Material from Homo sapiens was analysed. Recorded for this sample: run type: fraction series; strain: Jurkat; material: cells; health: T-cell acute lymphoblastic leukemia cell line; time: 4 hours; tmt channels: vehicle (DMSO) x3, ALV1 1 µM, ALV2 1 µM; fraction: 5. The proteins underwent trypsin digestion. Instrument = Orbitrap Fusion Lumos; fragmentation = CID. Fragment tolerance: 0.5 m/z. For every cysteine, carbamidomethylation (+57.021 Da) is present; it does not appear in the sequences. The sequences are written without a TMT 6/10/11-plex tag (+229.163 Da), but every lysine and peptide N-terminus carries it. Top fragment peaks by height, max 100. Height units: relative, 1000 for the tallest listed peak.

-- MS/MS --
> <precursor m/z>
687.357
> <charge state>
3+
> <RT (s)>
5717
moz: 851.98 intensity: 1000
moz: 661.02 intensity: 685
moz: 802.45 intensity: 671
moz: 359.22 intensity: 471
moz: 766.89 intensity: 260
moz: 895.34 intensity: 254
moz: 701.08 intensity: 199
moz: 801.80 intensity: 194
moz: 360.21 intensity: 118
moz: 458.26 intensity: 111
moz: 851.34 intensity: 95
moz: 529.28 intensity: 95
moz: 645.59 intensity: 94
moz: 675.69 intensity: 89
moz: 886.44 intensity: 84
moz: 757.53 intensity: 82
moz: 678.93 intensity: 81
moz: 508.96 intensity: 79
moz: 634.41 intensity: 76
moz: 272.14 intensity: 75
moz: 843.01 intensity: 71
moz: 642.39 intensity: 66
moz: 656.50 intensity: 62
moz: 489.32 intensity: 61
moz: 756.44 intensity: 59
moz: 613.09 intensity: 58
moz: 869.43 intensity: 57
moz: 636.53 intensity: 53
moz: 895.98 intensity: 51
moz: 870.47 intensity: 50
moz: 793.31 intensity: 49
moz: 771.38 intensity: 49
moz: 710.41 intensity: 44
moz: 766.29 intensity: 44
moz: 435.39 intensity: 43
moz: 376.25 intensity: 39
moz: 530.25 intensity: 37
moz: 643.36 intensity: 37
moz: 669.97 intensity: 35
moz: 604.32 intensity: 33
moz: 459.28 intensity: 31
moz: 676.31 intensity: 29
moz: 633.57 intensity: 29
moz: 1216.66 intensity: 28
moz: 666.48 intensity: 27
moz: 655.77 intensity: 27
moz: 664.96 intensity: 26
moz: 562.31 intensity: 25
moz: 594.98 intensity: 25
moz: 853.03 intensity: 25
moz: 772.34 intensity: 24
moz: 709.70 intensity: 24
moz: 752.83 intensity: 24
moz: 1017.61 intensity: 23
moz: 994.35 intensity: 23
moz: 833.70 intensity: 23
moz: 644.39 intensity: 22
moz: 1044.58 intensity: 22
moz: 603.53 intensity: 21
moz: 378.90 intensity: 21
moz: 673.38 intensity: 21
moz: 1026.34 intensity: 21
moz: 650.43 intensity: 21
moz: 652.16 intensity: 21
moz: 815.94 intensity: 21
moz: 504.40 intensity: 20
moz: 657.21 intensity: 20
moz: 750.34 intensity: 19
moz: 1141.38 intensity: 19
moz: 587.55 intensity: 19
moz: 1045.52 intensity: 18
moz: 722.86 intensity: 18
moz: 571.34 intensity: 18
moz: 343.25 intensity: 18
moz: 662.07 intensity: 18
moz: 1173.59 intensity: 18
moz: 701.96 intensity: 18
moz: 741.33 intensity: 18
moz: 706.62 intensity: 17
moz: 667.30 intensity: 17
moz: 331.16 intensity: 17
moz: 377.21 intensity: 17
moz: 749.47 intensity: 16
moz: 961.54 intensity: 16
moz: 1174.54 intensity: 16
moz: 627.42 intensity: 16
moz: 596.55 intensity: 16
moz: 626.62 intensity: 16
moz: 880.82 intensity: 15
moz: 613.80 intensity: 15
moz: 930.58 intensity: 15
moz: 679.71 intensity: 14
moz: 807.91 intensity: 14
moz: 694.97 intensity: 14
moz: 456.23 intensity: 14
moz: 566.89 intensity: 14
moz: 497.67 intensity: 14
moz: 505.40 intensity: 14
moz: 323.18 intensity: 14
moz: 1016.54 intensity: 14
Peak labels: 272.14 y_2 +PR, 359.22 y_3 +S, 458.26 y_4 +V, 529.28 y_5 +A, 642.39 y_6 +I, 771.38 y_7 +E, 1044.58 y_10 +DGT, 752.83 y_14(2+), 756.44 b_5, 869.43 b_6 +I, 645.59 b_10(2+), 801.80 b_13(2+) +EIA, 851.34 b_14(2+) +V, 895.34 b_15(2+) +S, 701.08 b_11-H2O(2+), 757.53 b_12-H2O(2+), 886.44 b_15-H2O(2+) or b_15-NH3(2+), 360.21 y_3 iso1, 459.28 y_4 iso1, 530.25 y_5 iso1, 643.36 y_6 iso1, 772.34 y_7 iso1, 1045.52 y_10 iso1
Top hit: TPQEAIM[+15.9949]DGTEIAVSPR (almost certain, 99%)
Modifications: oxidation on M7 | Theoretical neutral mass: 2059.0459 Da | Share of listed intensity explained: 33% | Bonds covered: 10 of 16 | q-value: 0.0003 | Taxon: Homo sapiens | Measured neutral mass: 2059.049 Da | Residues whose order the peaks leave open: T1-Q3, E4-A5, D8-T10, P16-R17